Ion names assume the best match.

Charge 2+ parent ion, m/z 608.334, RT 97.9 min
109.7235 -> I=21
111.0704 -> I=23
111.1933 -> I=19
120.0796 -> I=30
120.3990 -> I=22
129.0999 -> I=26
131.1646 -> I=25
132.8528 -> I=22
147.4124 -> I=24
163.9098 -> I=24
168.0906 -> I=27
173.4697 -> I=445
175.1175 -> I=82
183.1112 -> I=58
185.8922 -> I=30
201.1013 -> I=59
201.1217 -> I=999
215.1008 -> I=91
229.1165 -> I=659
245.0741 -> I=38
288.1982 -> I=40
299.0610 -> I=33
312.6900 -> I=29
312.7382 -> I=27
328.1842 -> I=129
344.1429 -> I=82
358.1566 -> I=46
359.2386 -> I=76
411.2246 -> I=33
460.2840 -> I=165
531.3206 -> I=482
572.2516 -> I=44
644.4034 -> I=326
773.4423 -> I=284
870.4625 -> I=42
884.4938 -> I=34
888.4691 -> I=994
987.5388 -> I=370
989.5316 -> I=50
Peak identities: y1 at 175.1175 | y2 at 288.1982 | y3 at 359.2386 | y4 at 460.2840 | y5 at 531.3206 | y6 at 644.4034 | y7 at 773.4423 | y8 at 888.4691 | y9 at 987.5388 | b2 at 229.1165 | b3 at 328.1842 | b5 at 572.2516 | y8-H2O at 870.4625 | a2 at 201.1217 | internal-VD at 215.1008 | internal-DE at 245.0741 | internal-VDE at 344.1429 | internal-DEL at 358.1566
Likeliest peptide: DLVDELATALR
Certainty: confident, 99%
Runners-up: nothing close
Theoretical neutral mass: 1214.6507 Da
Share of listed intensity explained: 82%
Cleavages seen: 9 of 10
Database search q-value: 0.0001
Taxon: Labeo rohita
Measured neutral mass: 1214.653 Da
Order not shown by the fragments: D1-L2

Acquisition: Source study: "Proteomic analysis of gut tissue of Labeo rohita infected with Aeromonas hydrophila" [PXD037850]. Species: Labeo rohita. Sample details: material: intestine tissue; treatment: vehicle (PBS injection); time: 48 hours post infection. Protease: trypsin. MS/MS on Orbitrap Fusion, fragmentation by HCD.